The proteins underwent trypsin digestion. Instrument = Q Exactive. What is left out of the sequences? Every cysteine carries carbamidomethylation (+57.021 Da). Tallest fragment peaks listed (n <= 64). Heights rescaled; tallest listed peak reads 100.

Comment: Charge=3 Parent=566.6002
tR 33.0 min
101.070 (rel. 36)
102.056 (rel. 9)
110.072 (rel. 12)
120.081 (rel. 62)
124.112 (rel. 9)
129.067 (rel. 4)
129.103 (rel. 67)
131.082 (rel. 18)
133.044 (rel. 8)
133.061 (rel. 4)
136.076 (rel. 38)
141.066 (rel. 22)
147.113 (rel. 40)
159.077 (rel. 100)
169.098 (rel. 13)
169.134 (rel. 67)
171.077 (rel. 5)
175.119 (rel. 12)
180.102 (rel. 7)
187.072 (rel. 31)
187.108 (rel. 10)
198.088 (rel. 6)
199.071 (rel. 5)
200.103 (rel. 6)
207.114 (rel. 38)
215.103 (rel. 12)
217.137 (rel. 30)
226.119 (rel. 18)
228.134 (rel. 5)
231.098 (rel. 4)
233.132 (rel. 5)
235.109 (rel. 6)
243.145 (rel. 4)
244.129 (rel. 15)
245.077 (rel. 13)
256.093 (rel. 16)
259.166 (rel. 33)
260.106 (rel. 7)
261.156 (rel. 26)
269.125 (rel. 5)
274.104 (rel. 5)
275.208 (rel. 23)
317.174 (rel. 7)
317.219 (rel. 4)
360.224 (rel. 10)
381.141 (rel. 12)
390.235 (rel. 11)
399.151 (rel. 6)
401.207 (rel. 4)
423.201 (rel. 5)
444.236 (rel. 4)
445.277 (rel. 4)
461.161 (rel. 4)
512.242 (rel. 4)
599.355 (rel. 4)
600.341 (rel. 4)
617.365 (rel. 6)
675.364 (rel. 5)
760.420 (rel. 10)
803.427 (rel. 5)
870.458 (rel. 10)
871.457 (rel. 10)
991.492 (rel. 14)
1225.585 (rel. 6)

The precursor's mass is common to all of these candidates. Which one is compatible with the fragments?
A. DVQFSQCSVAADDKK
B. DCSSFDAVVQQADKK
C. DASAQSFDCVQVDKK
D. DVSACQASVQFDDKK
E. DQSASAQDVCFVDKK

C, namely DASAQSFDCVQVDKK. Counting the matched b and y ions gives 4 for A, 3 for B, 8 for C, 4 for D and 3 for E.

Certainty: high
Annotated peaks:
- 147.113: y1
- 275.208: y2
- 390.235: y3
- 617.365: y5
- 991.492: y8
- 1225.585: y10
- 187.072: b2
- 274.104: b3
- 129.103: y1-H2O
- 187.108: y3-NH3(2+)
- 599.355: y5-H2O
- 600.341: y5-NH3
- 256.093: b3-H2O
- 159.077: a2
- 101.070: imm. Q
- 120.081: imm. F
- 133.044: imm. C(cam)
Likely co-fragmented peptide: VDEYFNKQETGAGIK [z=3] - b2 215.103, y3 317.219, y5 445.277, y7 675.364, y8 803.427